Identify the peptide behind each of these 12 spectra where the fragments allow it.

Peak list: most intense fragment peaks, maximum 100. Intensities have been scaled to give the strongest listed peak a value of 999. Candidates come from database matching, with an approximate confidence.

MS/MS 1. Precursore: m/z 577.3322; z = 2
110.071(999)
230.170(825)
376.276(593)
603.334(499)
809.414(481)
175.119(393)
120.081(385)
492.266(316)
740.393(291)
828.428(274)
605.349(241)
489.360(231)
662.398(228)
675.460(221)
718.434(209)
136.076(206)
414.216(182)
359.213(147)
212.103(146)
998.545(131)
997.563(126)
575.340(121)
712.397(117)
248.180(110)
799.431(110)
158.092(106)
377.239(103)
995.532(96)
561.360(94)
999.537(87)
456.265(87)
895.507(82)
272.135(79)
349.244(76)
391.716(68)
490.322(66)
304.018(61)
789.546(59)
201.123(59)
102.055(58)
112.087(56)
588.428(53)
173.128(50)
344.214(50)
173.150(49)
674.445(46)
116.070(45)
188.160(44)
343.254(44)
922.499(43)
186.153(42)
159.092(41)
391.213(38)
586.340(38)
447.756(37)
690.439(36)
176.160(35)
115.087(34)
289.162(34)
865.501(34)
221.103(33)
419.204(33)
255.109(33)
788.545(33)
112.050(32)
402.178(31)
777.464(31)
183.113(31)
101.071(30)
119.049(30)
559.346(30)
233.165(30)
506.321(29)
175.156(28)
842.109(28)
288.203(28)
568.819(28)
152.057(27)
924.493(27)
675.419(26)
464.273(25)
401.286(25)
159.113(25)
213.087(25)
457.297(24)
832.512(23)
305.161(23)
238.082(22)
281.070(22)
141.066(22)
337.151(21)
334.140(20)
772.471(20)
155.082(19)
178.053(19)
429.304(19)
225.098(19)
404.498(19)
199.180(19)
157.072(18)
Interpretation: [TMT6plex]-FDILFNR
Reliability: moderate, 70%
Other candidates: none close
Assignments: 230.170: whole tag | 175.119: y1 | 120.081: imm F | 492.266: b2 | 605.349: b3 | 662.398: y5 | 718.434: b4 | 158.092: y1-NH3 | 377.239: b1 | 272.135: y2-NH3 | 349.244: a1 | 112.087: imm R-NH3 | 690.439: a4 | 289.162: y2 | 865.501: b5 | 419.204: y3-NH3 | 568.819: parent-NH3++ | 464.273: a2

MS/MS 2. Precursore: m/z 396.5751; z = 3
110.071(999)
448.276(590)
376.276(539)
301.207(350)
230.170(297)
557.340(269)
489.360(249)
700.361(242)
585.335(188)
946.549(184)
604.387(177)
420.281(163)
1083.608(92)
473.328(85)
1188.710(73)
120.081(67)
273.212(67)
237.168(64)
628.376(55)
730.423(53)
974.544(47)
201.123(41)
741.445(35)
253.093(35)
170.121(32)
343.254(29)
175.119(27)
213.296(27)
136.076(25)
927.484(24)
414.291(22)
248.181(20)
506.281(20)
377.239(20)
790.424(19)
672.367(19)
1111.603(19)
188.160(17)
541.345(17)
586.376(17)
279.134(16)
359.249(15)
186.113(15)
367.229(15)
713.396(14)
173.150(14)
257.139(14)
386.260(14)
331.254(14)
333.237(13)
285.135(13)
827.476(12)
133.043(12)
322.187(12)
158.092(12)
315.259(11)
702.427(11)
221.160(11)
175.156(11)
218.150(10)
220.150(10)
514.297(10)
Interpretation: no confident match

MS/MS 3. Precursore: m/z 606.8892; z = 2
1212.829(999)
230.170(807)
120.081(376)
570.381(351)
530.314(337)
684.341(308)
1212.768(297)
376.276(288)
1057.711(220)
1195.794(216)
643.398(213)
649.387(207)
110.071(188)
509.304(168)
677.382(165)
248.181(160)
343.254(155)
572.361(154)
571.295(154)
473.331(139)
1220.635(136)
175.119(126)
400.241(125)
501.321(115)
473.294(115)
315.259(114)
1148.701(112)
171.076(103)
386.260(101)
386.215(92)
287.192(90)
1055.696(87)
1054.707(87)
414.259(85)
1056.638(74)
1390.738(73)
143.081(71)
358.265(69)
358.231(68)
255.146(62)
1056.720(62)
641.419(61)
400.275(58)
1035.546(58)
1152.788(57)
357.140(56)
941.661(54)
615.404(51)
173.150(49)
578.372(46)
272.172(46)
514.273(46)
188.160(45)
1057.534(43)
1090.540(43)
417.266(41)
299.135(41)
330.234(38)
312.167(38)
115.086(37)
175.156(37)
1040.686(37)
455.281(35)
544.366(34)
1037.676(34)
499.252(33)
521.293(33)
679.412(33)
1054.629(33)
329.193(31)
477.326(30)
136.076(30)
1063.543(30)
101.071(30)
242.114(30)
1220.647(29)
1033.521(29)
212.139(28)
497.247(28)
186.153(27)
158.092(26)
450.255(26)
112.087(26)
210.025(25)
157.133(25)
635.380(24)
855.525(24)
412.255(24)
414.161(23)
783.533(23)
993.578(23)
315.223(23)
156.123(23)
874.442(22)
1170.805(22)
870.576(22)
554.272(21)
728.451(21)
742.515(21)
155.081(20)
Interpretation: [TMT6plex]-LGTAAPPK[TMT6plex]
Reliability: very strong, 99%
Other candidates: none close
Assignments: 230.170: whole tag | 570.381: y3 | 1212.768: parent | 376.276: y1 | 643.398: b5 | 343.254: b1 | 572.361: b4 | 473.331: y2 | 501.321: b3 | 315.259: a1 | 358.265: y1-H2O | 641.419: y4 | 400.275: b2 | 615.404: a5 | 544.366: a4

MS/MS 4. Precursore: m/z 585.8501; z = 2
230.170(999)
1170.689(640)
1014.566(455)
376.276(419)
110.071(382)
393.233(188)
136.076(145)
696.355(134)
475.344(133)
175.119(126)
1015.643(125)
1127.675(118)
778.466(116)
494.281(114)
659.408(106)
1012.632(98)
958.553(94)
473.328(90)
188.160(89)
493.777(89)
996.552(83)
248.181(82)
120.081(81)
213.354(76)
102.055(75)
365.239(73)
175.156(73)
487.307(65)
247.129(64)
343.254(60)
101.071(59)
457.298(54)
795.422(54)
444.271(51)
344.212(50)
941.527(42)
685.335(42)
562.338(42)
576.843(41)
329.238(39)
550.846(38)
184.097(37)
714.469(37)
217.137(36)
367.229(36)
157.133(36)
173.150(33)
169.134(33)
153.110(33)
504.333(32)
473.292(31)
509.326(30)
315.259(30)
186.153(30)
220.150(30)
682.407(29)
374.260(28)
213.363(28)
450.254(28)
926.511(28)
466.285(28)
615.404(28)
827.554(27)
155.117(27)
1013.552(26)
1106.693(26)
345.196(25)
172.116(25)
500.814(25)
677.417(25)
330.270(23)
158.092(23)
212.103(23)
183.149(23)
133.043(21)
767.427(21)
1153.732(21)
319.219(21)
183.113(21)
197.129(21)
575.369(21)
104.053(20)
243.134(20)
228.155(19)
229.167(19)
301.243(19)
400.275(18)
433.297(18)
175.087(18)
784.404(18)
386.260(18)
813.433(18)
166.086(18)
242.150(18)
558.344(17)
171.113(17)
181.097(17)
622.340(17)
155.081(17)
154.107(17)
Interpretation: no confident match

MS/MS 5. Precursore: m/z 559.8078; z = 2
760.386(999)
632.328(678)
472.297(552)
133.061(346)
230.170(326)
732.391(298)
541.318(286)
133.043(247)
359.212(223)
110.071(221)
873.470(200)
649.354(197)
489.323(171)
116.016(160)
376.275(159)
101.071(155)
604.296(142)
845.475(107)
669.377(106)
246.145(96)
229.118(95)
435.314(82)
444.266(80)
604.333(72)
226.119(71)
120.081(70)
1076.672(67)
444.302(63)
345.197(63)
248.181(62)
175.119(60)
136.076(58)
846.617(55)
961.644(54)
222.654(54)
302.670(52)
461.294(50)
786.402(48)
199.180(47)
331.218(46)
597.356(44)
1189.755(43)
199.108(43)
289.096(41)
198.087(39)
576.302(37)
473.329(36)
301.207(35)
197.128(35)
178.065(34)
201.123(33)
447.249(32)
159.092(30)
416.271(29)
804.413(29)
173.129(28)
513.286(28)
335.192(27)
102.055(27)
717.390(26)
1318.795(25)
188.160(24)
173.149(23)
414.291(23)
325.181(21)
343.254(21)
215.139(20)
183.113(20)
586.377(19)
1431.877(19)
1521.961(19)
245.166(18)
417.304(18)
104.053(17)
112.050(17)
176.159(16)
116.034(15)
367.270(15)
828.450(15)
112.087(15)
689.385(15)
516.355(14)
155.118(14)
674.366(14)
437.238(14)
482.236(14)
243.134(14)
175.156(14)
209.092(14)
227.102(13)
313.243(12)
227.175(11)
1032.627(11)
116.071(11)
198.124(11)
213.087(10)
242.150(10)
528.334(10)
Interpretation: [TMT6plex]-EIC[Carbamidomethyl]QLLN
Reliability: moderate, 65%
Other candidates: none close
Assignments: 760.386: b4 | 632.328: b3 | 472.297: b2 | 133.061: y1 | 230.170: whole tag | 732.391: a4 | 133.043: imm C(cam) | 359.212: b1 | 873.470: b5 | 101.071: imm Q | 845.475: a5 | 246.145: y2 | 229.118: y2-NH3 | 604.333: a3 | 444.302: a2 | 199.180: internal LL-CO | 331.218: a1 | 289.096: internal C[Carbamidomethyl]Q | 102.055: imm E | 116.034: y1-NH3 | 227.175: internal LL | 242.150: internal QL

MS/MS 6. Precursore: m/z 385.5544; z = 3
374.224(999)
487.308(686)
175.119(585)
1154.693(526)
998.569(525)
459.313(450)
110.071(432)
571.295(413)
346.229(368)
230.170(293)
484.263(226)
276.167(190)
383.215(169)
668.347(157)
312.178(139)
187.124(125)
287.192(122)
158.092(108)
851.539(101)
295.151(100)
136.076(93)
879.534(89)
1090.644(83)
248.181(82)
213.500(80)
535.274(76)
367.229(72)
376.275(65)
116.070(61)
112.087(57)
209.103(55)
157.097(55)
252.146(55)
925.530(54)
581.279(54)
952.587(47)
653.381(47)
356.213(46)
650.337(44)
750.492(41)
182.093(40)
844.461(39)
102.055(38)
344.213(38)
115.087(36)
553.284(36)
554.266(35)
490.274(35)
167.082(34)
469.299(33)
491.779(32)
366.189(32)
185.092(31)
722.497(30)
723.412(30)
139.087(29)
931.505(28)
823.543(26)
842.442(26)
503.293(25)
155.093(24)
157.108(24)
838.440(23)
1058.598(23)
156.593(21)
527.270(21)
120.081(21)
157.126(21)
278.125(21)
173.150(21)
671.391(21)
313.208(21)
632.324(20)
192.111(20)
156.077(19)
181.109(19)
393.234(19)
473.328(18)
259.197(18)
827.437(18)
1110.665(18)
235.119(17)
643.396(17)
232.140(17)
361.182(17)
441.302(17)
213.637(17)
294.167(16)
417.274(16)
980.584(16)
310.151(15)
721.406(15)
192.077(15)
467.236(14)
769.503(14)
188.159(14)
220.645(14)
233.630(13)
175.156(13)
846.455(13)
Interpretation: [TMT6plex]-GSLPSTAHR
Reliability: very strong, 99%
Other candidates: none close
Assignments: 374.224: b2 | 487.308: b3 | 175.119: y1 | 459.313: a3 | 110.071: imm H | 571.295: y5 | 346.229: a2 | 230.170: whole tag | 484.263: y4 | 383.215: y3 | 668.347: y6 | 312.178: y2 | 287.192: b1 | 158.092: y1-NH3 | 295.151: y2-NH3 | 112.087: imm R-NH3 | 209.103: internal AH | 157.097: internal PS-CO | 653.381: b5-H2O | 356.213: b2-H2O | 650.337: y6-H2O | 553.284: y5-H2O | 554.266: y5-NH3 | 167.082: internal PS-H2O | 469.299: b3-H2O | 366.189: y3-NH3 | 185.092: internal PS | 157.108: y1-H2O | 156.593: y2++ | 671.391: b5 | 192.111: y3++ | 181.109: internal AH-CO | 259.197: a1 | 643.396: a5 | 294.167: y2-H2O | 310.151: internal TAH | 467.236: y4-NH3 | 233.630: y4-H2O++

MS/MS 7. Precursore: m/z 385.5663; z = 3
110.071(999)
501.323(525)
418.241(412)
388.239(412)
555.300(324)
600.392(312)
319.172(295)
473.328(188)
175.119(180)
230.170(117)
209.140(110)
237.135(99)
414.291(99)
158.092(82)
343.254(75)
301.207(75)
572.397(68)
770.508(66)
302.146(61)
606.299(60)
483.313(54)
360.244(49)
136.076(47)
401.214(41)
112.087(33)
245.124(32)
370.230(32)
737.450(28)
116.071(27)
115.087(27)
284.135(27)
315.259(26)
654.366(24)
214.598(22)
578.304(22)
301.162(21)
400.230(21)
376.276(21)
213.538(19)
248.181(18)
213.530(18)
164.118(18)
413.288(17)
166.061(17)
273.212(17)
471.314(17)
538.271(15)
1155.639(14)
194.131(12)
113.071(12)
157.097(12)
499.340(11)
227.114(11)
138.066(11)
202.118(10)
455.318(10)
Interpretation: no peptide assigned

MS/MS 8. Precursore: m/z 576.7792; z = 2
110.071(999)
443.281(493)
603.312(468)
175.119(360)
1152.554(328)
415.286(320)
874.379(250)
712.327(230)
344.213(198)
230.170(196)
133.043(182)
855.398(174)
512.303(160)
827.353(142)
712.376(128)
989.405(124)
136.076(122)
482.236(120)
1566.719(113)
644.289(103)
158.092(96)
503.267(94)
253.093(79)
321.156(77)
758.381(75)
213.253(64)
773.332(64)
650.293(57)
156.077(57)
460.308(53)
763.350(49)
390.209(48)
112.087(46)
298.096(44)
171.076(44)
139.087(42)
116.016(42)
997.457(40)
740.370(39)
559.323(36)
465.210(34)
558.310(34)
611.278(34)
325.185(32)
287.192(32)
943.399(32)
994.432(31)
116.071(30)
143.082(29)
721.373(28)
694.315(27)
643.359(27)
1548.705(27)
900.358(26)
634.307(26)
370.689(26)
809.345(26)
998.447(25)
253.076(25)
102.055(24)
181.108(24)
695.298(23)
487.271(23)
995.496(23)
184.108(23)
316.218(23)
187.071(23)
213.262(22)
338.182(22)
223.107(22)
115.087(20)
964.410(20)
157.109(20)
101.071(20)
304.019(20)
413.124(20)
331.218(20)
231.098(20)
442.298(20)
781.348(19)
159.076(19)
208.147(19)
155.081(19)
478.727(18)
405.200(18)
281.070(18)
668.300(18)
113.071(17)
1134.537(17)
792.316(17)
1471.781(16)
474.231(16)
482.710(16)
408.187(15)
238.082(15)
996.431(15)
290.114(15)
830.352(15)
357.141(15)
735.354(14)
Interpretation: [TMT6plex]-TGDMESQR
Reliability: very weak, 35%
Other candidates: none close
Assignments: 175.119: y1 | 1152.554: parent | 230.170: whole tag | 158.092: y1-NH3 | 503.267: b3 | 650.293: y5 | 763.350: b5 | 390.209: y3 | 112.087: imm R-NH3 | 634.307: b4 | 102.055: imm E | 157.109: y1-H2O | 101.071: imm Q | 331.218: b1 | 735.354: a5

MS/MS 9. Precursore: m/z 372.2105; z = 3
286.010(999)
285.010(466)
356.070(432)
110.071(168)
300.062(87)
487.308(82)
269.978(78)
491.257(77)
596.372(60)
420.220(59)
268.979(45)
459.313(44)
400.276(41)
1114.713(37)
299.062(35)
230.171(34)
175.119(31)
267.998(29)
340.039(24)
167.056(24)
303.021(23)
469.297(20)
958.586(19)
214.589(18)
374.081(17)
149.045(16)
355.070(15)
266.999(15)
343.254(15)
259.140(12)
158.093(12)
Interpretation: [TMT6plex]-LGSHAGSTR
Reliability: strong, 95%
Other candidates: none close
Assignments: 110.071: imm H | 487.308: b3 | 491.257: y5 | 420.220: y4 | 459.313: a3 | 400.276: b2 | 230.171: whole tag | 175.119: y1 | 469.297: b3-H2O | 343.254: b1 | 259.140: y2-NH3 | 158.093: y1-NH3

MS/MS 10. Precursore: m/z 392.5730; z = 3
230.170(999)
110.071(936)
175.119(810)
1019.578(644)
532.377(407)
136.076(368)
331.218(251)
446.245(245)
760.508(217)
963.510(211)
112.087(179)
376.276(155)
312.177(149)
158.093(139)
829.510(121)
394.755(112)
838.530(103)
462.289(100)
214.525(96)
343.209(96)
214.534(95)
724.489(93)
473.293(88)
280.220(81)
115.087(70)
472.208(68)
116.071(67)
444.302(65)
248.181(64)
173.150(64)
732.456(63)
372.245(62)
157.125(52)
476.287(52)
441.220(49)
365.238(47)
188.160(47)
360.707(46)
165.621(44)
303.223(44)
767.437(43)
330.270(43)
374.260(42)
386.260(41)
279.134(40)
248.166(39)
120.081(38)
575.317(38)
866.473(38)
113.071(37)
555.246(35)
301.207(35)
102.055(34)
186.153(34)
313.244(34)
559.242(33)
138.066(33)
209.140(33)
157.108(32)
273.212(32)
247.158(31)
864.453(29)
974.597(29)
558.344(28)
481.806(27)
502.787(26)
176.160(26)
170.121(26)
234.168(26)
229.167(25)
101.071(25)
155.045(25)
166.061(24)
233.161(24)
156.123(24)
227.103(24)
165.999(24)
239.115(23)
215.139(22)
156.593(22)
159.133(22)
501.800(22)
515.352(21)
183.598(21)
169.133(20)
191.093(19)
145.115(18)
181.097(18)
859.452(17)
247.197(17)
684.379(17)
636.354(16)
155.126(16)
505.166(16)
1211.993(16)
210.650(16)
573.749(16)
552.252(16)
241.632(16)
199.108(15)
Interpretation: no confident match

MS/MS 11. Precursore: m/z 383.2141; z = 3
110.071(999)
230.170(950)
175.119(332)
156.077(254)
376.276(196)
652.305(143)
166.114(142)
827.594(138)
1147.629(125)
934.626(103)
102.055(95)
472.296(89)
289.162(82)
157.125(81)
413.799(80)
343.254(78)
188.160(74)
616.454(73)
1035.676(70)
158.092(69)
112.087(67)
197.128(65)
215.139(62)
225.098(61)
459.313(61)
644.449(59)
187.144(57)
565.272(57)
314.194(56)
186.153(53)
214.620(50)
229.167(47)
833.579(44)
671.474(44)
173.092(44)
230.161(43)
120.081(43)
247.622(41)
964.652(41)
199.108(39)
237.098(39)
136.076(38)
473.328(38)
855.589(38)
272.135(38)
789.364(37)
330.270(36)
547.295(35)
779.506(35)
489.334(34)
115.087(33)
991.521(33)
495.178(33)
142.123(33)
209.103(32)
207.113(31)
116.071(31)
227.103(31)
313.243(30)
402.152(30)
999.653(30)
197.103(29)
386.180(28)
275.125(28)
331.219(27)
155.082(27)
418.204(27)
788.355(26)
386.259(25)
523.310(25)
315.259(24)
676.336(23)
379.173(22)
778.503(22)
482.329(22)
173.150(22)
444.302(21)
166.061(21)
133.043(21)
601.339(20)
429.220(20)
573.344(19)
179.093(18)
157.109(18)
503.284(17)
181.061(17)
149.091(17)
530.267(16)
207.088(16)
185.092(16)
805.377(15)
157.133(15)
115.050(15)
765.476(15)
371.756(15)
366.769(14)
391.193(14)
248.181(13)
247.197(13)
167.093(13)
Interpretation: [TMT6plex]-LEETDRR
Reliability: moderate, 65%
Other candidates: none close
Assignments: 230.170: whole tag | 175.119: y1 | 166.114: y2++ | 1147.629: parent | 102.055: imm E | 472.296: b2 | 343.254: b1 | 158.092: y1-NH3 | 112.087: imm R-NH3 | 314.194: y2-NH3 | 214.620: y3-H2O++ | 547.295: y4 | 331.219: y2 | 788.355: y6-NH3 | 315.259: a1 | 676.336: y5 | 444.302: a2 | 601.339: b3 | 429.220: y3-NH3 | 573.344: a3 | 157.109: y1-H2O | 530.267: y4-NH3 | 805.377: y6

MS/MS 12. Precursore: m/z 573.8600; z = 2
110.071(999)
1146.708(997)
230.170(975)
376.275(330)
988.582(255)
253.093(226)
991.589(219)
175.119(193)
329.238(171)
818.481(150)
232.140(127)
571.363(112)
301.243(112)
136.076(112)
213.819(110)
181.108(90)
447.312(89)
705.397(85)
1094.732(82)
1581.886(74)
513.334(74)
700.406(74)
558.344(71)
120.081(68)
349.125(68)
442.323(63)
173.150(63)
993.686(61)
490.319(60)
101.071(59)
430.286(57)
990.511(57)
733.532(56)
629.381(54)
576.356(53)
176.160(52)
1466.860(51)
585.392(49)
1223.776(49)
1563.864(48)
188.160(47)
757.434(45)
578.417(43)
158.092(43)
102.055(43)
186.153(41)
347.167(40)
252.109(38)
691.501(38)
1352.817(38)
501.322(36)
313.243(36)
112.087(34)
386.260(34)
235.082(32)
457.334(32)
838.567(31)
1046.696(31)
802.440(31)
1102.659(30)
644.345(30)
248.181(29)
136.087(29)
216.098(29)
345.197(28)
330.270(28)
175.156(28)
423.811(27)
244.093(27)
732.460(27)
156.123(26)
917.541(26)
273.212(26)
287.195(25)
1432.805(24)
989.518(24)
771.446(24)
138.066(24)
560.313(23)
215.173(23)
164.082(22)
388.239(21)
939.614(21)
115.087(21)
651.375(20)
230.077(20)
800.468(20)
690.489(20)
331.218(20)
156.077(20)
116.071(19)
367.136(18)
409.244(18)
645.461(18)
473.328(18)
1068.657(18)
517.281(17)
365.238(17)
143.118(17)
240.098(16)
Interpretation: no peptide assigned

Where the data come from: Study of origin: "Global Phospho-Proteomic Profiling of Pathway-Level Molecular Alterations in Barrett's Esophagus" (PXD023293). The biological source of the sample is Homo sapiens. The protease used was trypsin. Spectrometer: Q Exactive HF-X. Note that fragments of known charge are reported as if singly charged.